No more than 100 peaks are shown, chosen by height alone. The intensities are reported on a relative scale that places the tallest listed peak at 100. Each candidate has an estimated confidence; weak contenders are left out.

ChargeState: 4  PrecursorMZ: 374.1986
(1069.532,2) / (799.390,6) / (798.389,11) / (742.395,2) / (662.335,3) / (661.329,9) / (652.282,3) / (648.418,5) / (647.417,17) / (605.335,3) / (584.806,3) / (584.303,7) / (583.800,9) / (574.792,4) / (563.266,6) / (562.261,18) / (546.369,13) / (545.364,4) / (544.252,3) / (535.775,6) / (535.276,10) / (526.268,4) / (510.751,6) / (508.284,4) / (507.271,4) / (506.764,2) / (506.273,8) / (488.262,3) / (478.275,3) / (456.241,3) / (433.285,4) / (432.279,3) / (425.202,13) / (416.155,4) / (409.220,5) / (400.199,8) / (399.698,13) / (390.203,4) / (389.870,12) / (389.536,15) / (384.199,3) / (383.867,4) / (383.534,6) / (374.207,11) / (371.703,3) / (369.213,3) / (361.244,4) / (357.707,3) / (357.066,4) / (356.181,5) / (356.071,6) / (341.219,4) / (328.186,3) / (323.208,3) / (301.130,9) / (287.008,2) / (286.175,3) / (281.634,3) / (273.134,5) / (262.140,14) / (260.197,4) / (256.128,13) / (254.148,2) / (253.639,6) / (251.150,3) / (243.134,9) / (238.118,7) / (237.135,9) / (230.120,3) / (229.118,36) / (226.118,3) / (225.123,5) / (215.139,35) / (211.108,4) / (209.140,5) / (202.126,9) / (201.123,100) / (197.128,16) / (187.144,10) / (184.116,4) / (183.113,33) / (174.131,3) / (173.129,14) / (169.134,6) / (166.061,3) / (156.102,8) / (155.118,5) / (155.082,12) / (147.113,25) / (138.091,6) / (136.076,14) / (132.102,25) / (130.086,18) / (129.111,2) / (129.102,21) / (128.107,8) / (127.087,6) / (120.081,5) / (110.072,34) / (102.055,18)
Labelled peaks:
y1 +K 147.113
y2 +D 262.140
y3 +Y 425.202
y4 +H 562.261
y4^2 281.634
y5 +V 661.329
y6 +H 798.389
y6^2 399.698
y7^2 +I 456.241
y8^2 +T 506.764
y9 +G 1069.532
y9^2 535.276
y10^2 +P 583.800
y10^3 389.536
b2 +VE 229.118
b3 +V 328.186
y1-H2O 129.102
y1-NH3 130.086
y4-H2O 544.252
y9-H2O^2 526.268
y10-H2O^2 574.792
b2-H2O 211.108
a2 201.123
PG-CO internal 127.087
PG internal 155.082
VP-CO internal 169.134
TI-CO internal 187.144
VP internal 197.128
HV-CO internal 209.140
TI internal 215.139
HV internal 237.135
PGT-H2O internal 238.118
IH internal 251.150
VPG internal 254.148
PGT internal 256.128
HY-CO internal 273.134
HY internal 301.130
PGTI internal 369.213
VHY internal 400.199
GTIH internal 409.220
HYD internal 416.155
PGTIH internal 506.273
Imm-E 102.055
Imm-H 110.072
Imm-Y 136.076
a2 isotope 202.126
b2 isotope 230.120
y10^3 isotope 389.870
y10^3 2nd isotope 390.203
y9^2 isotope 535.775
y4 isotope 563.266
y10^2 isotope 584.303
y10^2 2nd isotope 584.806
y5 isotope 662.335
y6 isotope 799.390
Likeliest peptide: VEVPGTIHVHYDK - confident
Molecular formula: C68H104N18O20
Theoretical neutral mass: 1492.7674 Da
Error: -1.4 ppm
Cleavages seen: 11 of 12
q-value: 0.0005
Measured neutral mass: 1492.765 Da

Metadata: Protein cleavage by trypsin. Setup: Q Exactive HF, HCD.